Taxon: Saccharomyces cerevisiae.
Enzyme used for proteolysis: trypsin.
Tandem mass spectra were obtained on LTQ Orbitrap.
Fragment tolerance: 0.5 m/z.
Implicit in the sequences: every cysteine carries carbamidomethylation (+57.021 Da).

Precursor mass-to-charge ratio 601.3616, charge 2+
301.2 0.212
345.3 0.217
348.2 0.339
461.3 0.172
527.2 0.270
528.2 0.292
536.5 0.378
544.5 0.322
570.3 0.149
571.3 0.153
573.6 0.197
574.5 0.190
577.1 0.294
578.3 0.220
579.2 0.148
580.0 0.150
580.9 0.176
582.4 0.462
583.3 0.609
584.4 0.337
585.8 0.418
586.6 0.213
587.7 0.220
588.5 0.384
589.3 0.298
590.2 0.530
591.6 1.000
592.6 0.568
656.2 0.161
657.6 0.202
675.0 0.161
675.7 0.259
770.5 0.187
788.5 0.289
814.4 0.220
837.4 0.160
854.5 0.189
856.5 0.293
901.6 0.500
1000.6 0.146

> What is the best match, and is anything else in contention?
NSVLITLLSNK (99%)

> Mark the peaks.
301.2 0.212 [b3]
345.3 0.217 [n/a]
348.2 0.339 [y3]
461.3 0.172 [y4]
527.2 0.270 [b5]
528.2 0.292 [n/a]
536.5 0.378 [n/a]
544.5 0.322 [y10++]
570.3 0.149 [n/a]
571.3 0.153 [n/a]
573.6 0.197 [n/a]
574.5 0.190 [n/a]
577.1 0.294 [n/a]
578.3 0.220 [n/a]
579.2 0.148 [n/a]
580.0 0.150 [n/a]
580.9 0.176 [n/a]
582.4 0.462 [n/a]
583.3 0.609 [n/a]
584.4 0.337 [n/a]
585.8 0.418 [n/a]
586.6 0.213 [n/a]
587.7 0.220 [n/a]
588.5 0.384 [n/a]
589.3 0.298 [n/a]
590.2 0.530 [n/a]
591.6 1.000 [n/a]
592.6 0.568 [n/a]
656.2 0.161 [n/a]
657.6 0.202 [n/a]
675.0 0.161 [n/a]
675.7 0.259 [n/a]
770.5 0.187 [y7-H2O]
788.5 0.289 [y7]
814.4 0.220 [n/a]
837.4 0.160 [n/a]
854.5 0.189 [b8]
856.5 0.293 [n/a]
901.6 0.500 [y8]
1000.6 0.146 [y9]

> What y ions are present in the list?
y3, y4, y7, y8, y9 and y10.

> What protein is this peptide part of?
E3 ubiquitin-protein ligase HUL5 (HUL5, P53119), residues 309 to 319.

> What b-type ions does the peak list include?
b3, b5 and b8.

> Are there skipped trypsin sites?
No, none.